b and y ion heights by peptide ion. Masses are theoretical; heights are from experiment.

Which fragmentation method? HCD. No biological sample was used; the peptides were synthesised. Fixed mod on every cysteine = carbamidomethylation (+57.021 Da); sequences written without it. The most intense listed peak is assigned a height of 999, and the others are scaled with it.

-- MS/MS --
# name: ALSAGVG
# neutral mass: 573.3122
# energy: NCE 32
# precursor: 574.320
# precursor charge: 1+
m/z (Th) | int | annotation
--- | --- | ---
175.108 | 394 | y2
185.128 | 984 | b2
232.129 | 394 | y3
272.160 | 984 | b3
303.166 | 333 | y4
343.198 | 166 | b4
390.198 | 303 | y5
400.219 | 999 | b5
499.287 | 363 | b6
503.282 | 61 | y6

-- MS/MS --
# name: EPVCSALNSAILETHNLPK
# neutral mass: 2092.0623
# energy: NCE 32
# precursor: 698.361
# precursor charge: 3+
m/z (Th) | int | annotation
--- | --- | ---
147.113 | 280 | y1
227.103 | 60 | b2
244.166 | 839 | y2
355.203 | 90 | y6 2+
357.250 | 90 | y3
471.293 | 160 | y4
476.267 | 200 | y8 2+
532.809 | 60 | y9 2+
608.352 | 240 | y5
611.843 | 70 | y11 2+
668.865 | 70 | y12 2+
709.399 | 490 | y6
725.407 | 200 | y13 2+
757.355 | 90 | b7
760.925 | 230 | y14 2+
804.441 | 350 | y15 2+
838.442 | 629 | y7
871.398 | 100 | b8
884.457 | 240 | y16 2+
951.526 | 999 | y8
958.430 | 60 | b9
1029.467 | 110 | b10
1064.610 | 529 | y9
1135.647 | 190 | y10
1222.679 | 210 | y11
1336.722 | 190 | y12

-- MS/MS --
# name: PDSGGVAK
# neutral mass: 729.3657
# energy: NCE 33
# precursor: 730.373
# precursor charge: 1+
m/z (Th) | int | annotation
--- | --- | ---
147.113 | 130 | y1
213.087 | 310 | b2
218.150 | 340 | y2
300.119 | 340 | b3
317.218 | 140 | y3
357.140 | 100 | b4
374.240 | 180 | y4
414.162 | 689 | b5
431.261 | 200 | y5
513.230 | 649 | b6
518.293 | 999 | y6
584.267 | 280 | b7
633.320 | 230 | y7

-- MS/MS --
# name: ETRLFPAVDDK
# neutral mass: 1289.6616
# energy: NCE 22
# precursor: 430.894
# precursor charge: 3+
m/z (Th) | int | annotation
--- | --- | ---
147.113 | 30 | y1
238.621 | 20 | y4 2+
262.140 | 260 | y2
322.666 | 999 | y6 2+
324.179 | 90 | b5 2+
372.706 | 150 | b6 2+
377.167 | 150 | y3
387.199 | 20 | b3
396.200 | 20 | y7 2+
408.224 | 40 | b7 2+
476.235 | 400 | y4
500.283 | 120 | b4
530.793 | 20 | y9 2+
547.272 | 420 | y5
581.317 | 30 | y10 2+
644.325 | 899 | y6
647.351 | 579 | b5
815.441 | 50 | b7

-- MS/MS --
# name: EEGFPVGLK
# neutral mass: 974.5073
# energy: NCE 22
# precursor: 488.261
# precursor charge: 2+
m/z (Th) | int | annotation
--- | --- | ---
147.113 | 20 | y1
257.173 | 40 | y5 2+
259.092 | 50 | b2
317.218 | 80 | y3
330.708 | 10 | y6 2+
359.218 | 20 | y7 2+
416.287 | 20 | y4
513.340 | 999 | y5
660.408 | 20 | y6
717.429 | 210 | y7

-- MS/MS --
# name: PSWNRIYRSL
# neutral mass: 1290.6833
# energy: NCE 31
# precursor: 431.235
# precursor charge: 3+
m/z (Th) | int | annotation
--- | --- | ---
132.102 | 30 | y1
185.092 | 20 | b2
219.134 | 20 | y2
375.235 | 20 | y3
461.267 | 40 | y7 2+
537.286 | 20 | b8 2+
538.298 | 50 | y4
554.307 | 220 | y8 2+
597.823 | 999 | y9 2+
651.382 | 40 | y5

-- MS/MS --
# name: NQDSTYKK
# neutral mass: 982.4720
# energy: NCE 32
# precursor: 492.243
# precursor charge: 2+
m/z (Th) | int | annotation
--- | --- | ---
147.113 | 290 | y1
243.109 | 280 | b2
275.208 | 160 | y2
313.679 | 30 | y5 2+
358.136 | 70 | b3
371.193 | 50 | y6 2+
435.222 | 100 | y7 2+
438.271 | 100 | y3
539.319 | 100 | y4
626.351 | 340 | y5
741.378 | 999 | y6
869.436 | 90 | y7

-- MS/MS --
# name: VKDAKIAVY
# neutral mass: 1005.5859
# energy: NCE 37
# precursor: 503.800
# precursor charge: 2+
m/z (Th) | int | annotation
--- | --- | ---
182.081 | 999 | y1
228.171 | 230 | b2
281.150 | 320 | y2
297.186 | 10 | y5 2+
328.211 | 40 | b6 2+
332.705 | 20 | y6 2+
343.198 | 170 | b3
363.729 | 170 | b7 2+
414.235 | 250 | b4
454.266 | 250 | y8 2+
465.271 | 10 | y4
542.330 | 270 | b5
593.366 | 90 | y5
655.414 | 130 | b6
664.403 | 40 | y6
726.451 | 569 | b7
779.430 | 210 | y7
825.519 | 100 | b8
907.525 | 60 | y8

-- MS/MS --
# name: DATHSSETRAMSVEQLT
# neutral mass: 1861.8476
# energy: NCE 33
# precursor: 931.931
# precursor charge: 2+
m/z (Th) | int | annotation
--- | --- | ---
120.066 | 80 | y1
187.071 | 90 | b2
233.150 | 90 | y2
425.178 | 380 | b4
512.210 | 190 | b5
594.259 | 130 | b11 2+
637.775 | 519 | b12 2+
687.309 | 200 | b13 2+
728.285 | 70 | b7
751.831 | 969 | b14 2+
788.375 | 70 | y14 2+
815.860 | 999 | b15 2+
872.402 | 160 | b16 2+
1135.578 | 110 | y10
1187.511 | 140 | b11
1274.543 | 100 | b12
1351.652 | 140 | y12
1373.611 | 120 | b13
1438.684 | 230 | y13
1502.654 | 90 | b14

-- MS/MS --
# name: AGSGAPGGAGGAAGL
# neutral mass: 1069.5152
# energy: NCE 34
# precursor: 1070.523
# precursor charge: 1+
m/z (Th) | int | annotation
--- | --- | ---
129.066 | 20 | b2
132.102 | 10 | y1
189.123 | 30 | y2
216.098 | 20 | b3
260.160 | 50 | y3
273.119 | 70 | b4
331.198 | 20 | y4
344.156 | 120 | b5
388.219 | 10 | y5
441.209 | 30 | b6
445.241 | 60 | y6
498.231 | 40 | b7
516.278 | 30 | y7
555.252 | 60 | b8
573.299 | 50 | y8
626.289 | 70 | b9
630.321 | 30 | y9
683.311 | 40 | b10
727.373 | 999 | y10
740.332 | 40 | b11
798.410 | 30 | y11
811.369 | 60 | b12
882.406 | 20 | b13

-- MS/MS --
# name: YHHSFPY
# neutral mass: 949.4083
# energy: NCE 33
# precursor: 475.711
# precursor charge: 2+
m/z (Th) | int | annotation
--- | --- | ---
182.081 | 80 | y1
279.134 | 999 | y2
301.130 | 210 | b2
336.648 | 30 | b5 2+
385.174 | 30 | b6 2+
426.202 | 20 | y3
438.188 | 220 | b3
525.220 | 120 | b4
672.289 | 130 | b5

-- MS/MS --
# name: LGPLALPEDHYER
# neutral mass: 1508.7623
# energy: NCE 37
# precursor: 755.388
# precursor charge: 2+
m/z (Th) | int | annotation
--- | --- | ---
175.119 | 90 | y1
268.166 | 170 | b3
304.162 | 20 | y2
381.250 | 20 | b4
452.287 | 110 | b5
467.225 | 30 | y3
473.207 | 70 | y7 2+
604.284 | 500 | y4
719.311 | 100 | y5
848.353 | 20 | y6
945.406 | 999 | y7
1058.490 | 240 | y8
1129.527 | 230 | y9
1242.611 | 40 | y10

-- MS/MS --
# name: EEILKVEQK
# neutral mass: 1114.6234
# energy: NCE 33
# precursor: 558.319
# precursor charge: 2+
m/z (Th) | int | annotation
--- | --- | ---
147.113 | 270 | y1
259.092 | 979 | b2
275.171 | 290 | y2
372.177 | 400 | b3
372.734 | 110 | y6 2+
404.214 | 240 | y3
429.276 | 270 | y7 2+
485.266 | 150 | b8 2+
493.798 | 140 | y8 2+
503.282 | 609 | y4
613.356 | 80 | b5
631.377 | 999 | y5
712.424 | 130 | b6
744.461 | 989 | y6
841.467 | 180 | b7
857.545 | 490 | y7